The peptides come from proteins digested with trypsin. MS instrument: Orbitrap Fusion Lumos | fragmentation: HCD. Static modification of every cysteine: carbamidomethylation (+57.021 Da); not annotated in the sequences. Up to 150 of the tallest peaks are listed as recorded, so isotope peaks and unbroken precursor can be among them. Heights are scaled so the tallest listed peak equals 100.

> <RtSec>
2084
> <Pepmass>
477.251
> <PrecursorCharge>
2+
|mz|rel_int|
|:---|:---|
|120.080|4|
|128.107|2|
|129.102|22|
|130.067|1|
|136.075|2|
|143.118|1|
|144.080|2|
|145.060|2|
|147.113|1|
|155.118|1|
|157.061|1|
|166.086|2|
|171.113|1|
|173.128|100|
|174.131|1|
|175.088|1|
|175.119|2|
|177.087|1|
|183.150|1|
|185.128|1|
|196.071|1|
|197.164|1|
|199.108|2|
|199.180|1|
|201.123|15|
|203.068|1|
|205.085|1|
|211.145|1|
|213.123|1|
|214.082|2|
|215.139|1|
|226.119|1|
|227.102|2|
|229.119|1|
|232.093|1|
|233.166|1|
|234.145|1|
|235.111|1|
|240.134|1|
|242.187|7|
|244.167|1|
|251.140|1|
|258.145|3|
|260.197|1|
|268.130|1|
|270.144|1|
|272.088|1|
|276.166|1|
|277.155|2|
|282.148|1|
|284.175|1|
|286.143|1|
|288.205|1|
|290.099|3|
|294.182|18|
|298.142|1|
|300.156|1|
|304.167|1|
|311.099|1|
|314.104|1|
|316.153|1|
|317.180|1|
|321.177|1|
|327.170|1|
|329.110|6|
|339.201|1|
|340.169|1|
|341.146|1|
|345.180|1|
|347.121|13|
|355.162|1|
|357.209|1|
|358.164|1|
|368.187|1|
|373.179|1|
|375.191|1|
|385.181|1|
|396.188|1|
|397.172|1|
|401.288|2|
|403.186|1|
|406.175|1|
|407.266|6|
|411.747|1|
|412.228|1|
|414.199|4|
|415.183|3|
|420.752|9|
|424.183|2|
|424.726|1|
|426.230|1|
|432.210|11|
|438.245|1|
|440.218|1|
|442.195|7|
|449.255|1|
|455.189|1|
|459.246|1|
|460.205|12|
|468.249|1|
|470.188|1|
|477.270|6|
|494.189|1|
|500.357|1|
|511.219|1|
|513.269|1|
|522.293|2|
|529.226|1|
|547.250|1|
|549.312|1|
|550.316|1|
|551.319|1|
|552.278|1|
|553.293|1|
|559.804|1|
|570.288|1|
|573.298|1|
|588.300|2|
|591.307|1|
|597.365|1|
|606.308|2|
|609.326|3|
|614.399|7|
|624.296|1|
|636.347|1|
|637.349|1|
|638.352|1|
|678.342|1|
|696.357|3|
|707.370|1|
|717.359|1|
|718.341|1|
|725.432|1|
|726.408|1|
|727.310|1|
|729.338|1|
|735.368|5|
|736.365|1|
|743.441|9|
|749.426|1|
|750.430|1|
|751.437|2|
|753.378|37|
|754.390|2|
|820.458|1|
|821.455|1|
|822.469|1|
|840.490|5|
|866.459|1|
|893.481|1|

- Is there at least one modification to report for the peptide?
  No, there is none to report.

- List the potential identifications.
  SLGSSDLKF (prob. 0.99)

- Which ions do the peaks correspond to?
  120.08 Imm-F, 143.12 LG-CO internal, 145.06 GS internal, 166.09 y1, 171.11 LG internal, 173.13 a2, 174.13 a2 isotope, 201.12 b2, 203.07 SD internal, 214.08 GSS-H2O internal, 229.12 DL internal, 232.09 GSS internal, 240.13 b3-H2O, 242.19 LK internal, 258.15 b3, 272.09 SSD-H2O internal, 277.16 y2-NH3, 290.10 SSD internal, 294.18 y2, 298.14 SDL-H2O internal, 316.15 SDL internal, 317.18 a4, 327.17 b4-H2O, 340.17 y6-NH3++, 345.18 b4, 347.12 GSSD internal, 368.19 y7-H2O++, 407.27 y3, 414.20 b5-H2O, 424.73 y8-H2O++, 432.21 b5, 468.25 precursor-H2O++, 522.29 y4, 529.23 b6-H2O, 609.33 y5, 678.34 y6-H2O, 696.36 y6, 735.37 y7-H2O, 736.37 y7-H2O isotope, 753.38 y7, 866.46 y8
Probably mixed in: LPENVLLR/2 at m/z 477.29, with 175.12 y1, 211.15 b2, 288.21 y2, 401.29 y3, 500.36 y4, 614.40 y5, 743.44 y6, 840.49 y7